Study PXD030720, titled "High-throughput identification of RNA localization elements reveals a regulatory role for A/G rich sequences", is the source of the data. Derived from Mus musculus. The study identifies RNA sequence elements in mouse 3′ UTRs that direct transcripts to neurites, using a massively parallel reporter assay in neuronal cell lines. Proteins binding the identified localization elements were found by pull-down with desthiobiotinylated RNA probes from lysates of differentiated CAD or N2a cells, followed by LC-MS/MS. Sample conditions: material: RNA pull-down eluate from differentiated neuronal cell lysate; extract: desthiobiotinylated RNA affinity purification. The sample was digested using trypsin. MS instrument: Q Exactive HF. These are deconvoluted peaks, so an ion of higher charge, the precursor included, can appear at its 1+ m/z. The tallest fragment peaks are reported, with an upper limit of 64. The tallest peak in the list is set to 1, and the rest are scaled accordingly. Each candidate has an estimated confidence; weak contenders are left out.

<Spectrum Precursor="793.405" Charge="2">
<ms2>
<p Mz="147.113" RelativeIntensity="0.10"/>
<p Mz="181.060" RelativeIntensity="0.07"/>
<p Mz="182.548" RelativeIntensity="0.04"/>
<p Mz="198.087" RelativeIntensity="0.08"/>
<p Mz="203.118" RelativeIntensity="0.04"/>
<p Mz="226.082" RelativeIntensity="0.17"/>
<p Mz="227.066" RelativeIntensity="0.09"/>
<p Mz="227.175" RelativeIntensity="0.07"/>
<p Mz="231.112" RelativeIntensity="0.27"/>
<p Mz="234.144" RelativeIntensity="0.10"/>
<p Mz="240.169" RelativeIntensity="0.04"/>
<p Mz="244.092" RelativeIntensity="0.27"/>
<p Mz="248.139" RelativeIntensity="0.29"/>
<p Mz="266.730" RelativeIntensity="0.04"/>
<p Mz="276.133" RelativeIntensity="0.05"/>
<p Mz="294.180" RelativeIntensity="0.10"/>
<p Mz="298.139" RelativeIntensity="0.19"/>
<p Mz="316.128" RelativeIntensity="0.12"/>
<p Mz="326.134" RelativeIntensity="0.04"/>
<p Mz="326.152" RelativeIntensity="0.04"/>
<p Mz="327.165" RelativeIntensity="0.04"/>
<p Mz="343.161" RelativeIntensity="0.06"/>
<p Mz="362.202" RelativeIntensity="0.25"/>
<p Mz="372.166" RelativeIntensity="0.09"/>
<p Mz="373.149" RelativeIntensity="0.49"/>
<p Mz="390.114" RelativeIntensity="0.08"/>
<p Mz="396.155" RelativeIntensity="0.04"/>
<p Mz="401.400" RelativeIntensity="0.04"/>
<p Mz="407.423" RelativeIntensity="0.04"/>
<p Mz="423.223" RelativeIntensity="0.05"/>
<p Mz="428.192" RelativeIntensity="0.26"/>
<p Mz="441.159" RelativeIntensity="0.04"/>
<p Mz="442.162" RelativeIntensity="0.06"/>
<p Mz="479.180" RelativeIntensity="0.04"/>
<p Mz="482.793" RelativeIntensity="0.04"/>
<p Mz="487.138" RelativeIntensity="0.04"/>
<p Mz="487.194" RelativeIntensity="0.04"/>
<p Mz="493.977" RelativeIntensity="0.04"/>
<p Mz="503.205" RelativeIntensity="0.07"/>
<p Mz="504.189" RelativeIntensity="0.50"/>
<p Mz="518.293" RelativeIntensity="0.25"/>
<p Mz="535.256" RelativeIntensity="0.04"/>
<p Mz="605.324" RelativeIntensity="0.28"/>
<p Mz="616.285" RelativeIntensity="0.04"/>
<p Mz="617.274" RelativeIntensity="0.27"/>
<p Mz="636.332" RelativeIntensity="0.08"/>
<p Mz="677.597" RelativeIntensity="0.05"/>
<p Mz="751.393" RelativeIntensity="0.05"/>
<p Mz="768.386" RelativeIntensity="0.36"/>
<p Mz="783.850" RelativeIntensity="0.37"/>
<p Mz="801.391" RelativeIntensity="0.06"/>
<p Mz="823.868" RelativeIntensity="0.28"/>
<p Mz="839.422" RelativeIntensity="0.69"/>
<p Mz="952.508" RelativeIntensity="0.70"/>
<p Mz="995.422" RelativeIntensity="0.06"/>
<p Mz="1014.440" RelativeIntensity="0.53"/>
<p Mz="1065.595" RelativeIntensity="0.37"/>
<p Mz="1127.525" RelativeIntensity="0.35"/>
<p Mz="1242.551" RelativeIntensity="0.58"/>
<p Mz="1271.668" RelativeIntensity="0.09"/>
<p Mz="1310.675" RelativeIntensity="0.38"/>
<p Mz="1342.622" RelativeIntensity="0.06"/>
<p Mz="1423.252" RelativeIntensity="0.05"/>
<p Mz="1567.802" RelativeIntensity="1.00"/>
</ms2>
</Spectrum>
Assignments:
ion	m/z
y9	952.508
y8	839.422
b5-NH3	504.189
b4-NH3	373.149
y13	1310.675
y10	1065.595
y7	768.386
a2	248.139
y6	605.324
b6-NH3	617.274
y3	362.202
y5	518.293
b3-NH3	316.128
y1	147.113
y2	234.144
b4-H2O	372.166
int(LL)	227.175
b5-H2O	503.205
b8-NH3	801.391
b2	276.133
b6-H2O	616.285
Leading candidate: QFGGMLLAYSGVQSK [99%]
Formula: C71H112N18O21S; Calculated monoisotopic mass: 1584.7970 Da; Backbone bonds with an ion: 10 of 14; Protein: Calcium uptake protein 1, mitochondrial (Micu1, Q8VCX5); Position in protein: 328-342; Species: Mus musculus